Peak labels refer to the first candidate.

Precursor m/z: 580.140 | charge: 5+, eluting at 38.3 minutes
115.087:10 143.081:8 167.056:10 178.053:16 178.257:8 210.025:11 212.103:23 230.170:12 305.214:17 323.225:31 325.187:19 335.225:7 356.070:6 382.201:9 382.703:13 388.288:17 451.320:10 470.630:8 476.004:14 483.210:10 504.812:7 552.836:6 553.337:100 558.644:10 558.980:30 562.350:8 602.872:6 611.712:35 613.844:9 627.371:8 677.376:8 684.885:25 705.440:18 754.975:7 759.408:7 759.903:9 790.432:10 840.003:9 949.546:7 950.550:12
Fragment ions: 305.214: whole tag, 325.187: int. PNL, 504.812: y6++, 553.337: y7++, 602.872: y8++, 627.371: b7++, 677.376: int. K[TMTpro]ED, 684.885: b8++, 790.432: b10++
Putative peptide: [TMTpro]-AASGTK[TMTpro]EDPNLVPSISNK[TMTpro]R
Certainty: 90%
Elemental formula: C107[13C]21H217N29[15N]6O39 | Theoretical neutral mass: 2895.6600 Da | Intensity explained: 34% | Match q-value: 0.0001

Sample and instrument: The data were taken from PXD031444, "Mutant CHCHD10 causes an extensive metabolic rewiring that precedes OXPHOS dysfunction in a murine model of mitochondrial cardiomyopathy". Source species: Mus musculus. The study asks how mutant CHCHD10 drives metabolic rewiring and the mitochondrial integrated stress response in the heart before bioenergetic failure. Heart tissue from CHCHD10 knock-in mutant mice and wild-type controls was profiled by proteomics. Conditions of this sample: material: heart. Digestion was done with trypsin. Which instrument and fragmentation? Orbitrap Fusion Lumos and HCD.